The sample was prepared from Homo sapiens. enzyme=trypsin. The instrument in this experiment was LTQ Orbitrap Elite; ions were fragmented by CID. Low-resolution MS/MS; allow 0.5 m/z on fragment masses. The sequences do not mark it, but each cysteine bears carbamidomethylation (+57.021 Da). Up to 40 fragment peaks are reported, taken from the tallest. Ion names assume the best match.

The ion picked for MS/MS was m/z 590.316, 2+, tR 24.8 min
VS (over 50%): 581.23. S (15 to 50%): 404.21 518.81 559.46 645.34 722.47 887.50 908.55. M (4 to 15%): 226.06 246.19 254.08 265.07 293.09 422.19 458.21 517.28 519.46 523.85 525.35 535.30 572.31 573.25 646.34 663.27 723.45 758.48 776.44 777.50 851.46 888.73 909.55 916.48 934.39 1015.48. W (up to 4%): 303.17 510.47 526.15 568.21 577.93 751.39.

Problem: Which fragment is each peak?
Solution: 246.19 -> y2 +VK, 559.46 -> y5 +TLV, 722.47 -> y6 +Y, 851.46 -> y7 +E, 908.55 -> y8 +G, 518.81 -> y9^2 +K, 458.21 -> b4, 934.39 -> b8, 517.28 -> b9^2 +V, 254.08 -> b2-18, 916.48 -> b8-18, 1015.48 -> b9-18, 581.23 -> p-18^2, 723.45 -> y6 isotope, 909.55 -> y8 isotope

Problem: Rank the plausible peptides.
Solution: [Formyl]-DKGEYTLVVK - 90%

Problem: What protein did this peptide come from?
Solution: Filamin-A (FLNA, P21333), residues 2622 to 2631.

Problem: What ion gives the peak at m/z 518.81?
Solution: That's y9^2 at m/z 518.81, in other words the last 9 residues (KGEYTLVVK), charge 2+.